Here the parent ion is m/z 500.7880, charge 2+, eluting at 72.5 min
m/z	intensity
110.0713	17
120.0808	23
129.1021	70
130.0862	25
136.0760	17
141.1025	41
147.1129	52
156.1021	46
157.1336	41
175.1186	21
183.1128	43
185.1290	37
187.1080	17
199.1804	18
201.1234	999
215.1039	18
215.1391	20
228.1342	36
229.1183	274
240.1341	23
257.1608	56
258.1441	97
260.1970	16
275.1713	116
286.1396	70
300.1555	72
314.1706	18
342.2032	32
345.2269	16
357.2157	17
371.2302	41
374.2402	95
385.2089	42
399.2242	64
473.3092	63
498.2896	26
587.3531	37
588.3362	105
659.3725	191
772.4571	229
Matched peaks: 147.11 -> y1; 275.17 -> y2; 374.24 -> y3; 473.31 -> y4; 588.34 -> y5; 659.37 -> y6; 772.46 -> y7; 229.12 -> b2; 342.20 -> b3; 129.10 -> y1-H2O; 130.09 -> y1-NH3; 257.16 -> y2-H2O; 258.14 -> y2-NH3; 357.22 -> y3-NH3; 201.12 -> a2; 157.13 -> internal LA-CO; 185.13 -> internal LA; 187.11 -> internal DV-CO; 215.10 -> internal DV; 228.13 -> internal VQ; 286.14 -> internal ADV; 300.16 -> internal LAD; 314.17 -> internal DVV; 385.21 -> internal ADVV; 399.22 -> internal LADV
Interpretation: DILADVVQK, probability 0.99
Modified residues: none
Formula: C44H77N11O15
Calculated monoisotopic mass: 999.5601 Da
Precursor mass error: +1.4 ppm
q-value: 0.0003
Organism: Homo sapiens
Order not fixed by the main ion series: D1-I2

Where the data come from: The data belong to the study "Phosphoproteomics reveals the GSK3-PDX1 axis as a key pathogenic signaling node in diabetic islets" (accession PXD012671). Species in the dataset: Homo sapiens and Mus musculus. Experimental condition: material: pancreatic islets. Proteolysis: trypsin. Instrument = Q Exactive; fragmentation = HCD.